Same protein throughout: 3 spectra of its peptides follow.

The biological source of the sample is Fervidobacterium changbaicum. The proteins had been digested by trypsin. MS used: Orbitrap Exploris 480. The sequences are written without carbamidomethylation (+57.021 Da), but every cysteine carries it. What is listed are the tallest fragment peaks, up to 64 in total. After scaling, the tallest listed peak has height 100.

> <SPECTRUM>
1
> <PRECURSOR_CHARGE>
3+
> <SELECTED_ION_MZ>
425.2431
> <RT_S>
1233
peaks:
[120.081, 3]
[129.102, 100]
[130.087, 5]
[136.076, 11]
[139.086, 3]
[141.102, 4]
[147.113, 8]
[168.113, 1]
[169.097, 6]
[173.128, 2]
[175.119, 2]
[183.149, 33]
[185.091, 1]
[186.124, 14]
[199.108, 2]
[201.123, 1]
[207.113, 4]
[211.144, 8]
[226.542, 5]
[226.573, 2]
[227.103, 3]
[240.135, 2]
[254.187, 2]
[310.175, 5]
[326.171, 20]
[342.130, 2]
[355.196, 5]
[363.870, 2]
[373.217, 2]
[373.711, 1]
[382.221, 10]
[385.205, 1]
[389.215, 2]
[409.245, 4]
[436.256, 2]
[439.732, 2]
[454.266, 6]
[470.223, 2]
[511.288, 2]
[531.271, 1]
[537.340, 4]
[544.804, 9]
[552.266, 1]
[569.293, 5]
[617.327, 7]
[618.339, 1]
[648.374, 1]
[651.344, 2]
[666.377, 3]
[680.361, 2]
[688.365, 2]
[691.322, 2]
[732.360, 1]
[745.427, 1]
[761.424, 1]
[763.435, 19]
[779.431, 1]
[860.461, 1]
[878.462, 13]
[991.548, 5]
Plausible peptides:
1) GKPIDPEKVYK - 0.99
Marked peaks: 129.102 y1-H2O; 326.171 internal PID; 763.435 y6; 186.124 b2; 878.462 y7; 136.076 immonium Y; 382.221 y6^2+; 544.804 y9^2+; 147.113 y1; 617.327 internal PEKVY; 454.266 internal KPID; 169.097 b2-NH3; 310.175 y2; 991.548 y8; 130.087 y1-NH3; 355.196 internal PEK; 409.245 y3; 537.340 y4; 666.377 y5; 373.217 y6-H2O^2+; 470.223 internal DPEK; 680.361 internal PIDPEK; 342.130 internal DPE; 439.732 y7^2+; 511.288 b5; 745.427 y6-H2O; 168.113 b2-H2O; 373.711 y6-NH3^2+; 552.266 internal PIDPE; 648.374 y5-H2O

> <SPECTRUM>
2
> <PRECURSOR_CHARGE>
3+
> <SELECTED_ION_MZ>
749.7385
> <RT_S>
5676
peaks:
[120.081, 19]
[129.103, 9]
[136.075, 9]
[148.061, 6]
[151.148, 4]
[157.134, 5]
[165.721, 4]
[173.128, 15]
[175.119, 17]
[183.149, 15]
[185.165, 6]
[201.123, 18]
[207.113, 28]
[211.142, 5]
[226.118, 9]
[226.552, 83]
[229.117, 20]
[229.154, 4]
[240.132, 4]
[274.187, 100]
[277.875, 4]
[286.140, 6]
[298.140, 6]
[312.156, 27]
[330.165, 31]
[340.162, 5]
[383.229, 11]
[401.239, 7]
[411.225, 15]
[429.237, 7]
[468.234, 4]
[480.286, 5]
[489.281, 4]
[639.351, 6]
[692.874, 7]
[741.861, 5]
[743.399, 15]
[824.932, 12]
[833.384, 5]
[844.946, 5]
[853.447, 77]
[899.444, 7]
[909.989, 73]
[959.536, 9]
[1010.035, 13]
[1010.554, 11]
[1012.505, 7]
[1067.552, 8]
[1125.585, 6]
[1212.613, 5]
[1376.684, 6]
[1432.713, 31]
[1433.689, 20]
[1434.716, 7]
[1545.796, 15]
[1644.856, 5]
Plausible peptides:
1) LDTVIGYTEILLNGERADVR - 0.99
Marked peaks: 274.187 y2; 853.447 y15^2+; 909.989 y16^2+; 330.165 b3; 312.156 b3-H2O; 229.117 b2; 201.123 a2; 175.119 y1; 411.225 b4-H2O; 743.399 y13^2+; 1010.035 y18^2+; 824.932 y14^2+; 959.536 y17^2+; 136.075 immonium Y; 1067.552 y19^2+; 429.237 b4; 1012.505 y9-NH3; 899.444 y8-NH3; 401.239 a4; 692.874 y12^2+; 286.140 internal ADV; 1125.585 y10-NH3; 844.946 y15-NH3^2+

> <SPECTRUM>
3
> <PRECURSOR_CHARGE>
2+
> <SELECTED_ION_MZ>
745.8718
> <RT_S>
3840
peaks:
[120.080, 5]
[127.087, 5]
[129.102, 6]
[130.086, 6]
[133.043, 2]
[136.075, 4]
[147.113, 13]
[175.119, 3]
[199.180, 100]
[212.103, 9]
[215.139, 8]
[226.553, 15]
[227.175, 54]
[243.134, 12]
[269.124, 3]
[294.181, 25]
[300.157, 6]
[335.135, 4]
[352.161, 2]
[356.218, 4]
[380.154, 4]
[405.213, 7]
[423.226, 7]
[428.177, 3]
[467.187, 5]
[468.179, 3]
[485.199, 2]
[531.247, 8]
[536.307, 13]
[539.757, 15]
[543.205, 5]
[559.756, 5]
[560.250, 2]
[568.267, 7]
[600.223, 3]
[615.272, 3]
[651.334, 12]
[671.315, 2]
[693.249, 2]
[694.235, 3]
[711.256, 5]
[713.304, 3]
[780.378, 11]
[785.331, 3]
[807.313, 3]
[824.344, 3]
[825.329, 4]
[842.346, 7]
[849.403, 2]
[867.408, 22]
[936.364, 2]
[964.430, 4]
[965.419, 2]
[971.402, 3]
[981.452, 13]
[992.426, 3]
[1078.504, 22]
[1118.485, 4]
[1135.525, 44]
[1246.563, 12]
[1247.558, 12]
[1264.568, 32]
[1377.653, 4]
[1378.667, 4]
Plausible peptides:
1) ILEGPNSEDLEFK - 0.99
Marked peaks: 199.180 a2; 227.175 b2; 1135.525 y10; 1264.568 y11; 294.181 y2; 1078.504 y9; 867.408 y7; 539.757 y9^2+; 536.307 y4; 147.113 y1; 981.452 y8; 651.334 y5; 1247.558 y11-H2O isotope; 1246.563 y11-H2O; 243.134 internal LE; 780.378 y6; 212.103 internal PN; 215.139 internal LE-CO; 531.247 y9-NH3^2+; 423.226 y3; 405.213 y3-H2O; 568.267 y10^2+; 129.102 y1-H2O; 130.086 y1-NH3; 300.157 internal LEG; 543.205 internal PNSED; 559.756 y10-NH3^2+; 120.080 immonium F; 356.218 b3; 1378.667 y12 isotope; 1377.653 y12; 964.430 y8-NH3; 269.124 internal GPN; 428.177 internal PNSE; 849.403 y7-H2O

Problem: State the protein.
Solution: Bifunctional UDP-sugar hydrolase/5'-nucleotidase (CBS1_01430, A0ABX5QQ00).

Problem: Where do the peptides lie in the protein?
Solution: ILEGPNSEDLEFK (162-174), LDTVIGYTEILLNGERADVR (319-338), GKPIDPEKVYK (441-451).

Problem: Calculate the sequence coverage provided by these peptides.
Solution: 9% coverage, from 44 of 508 residues.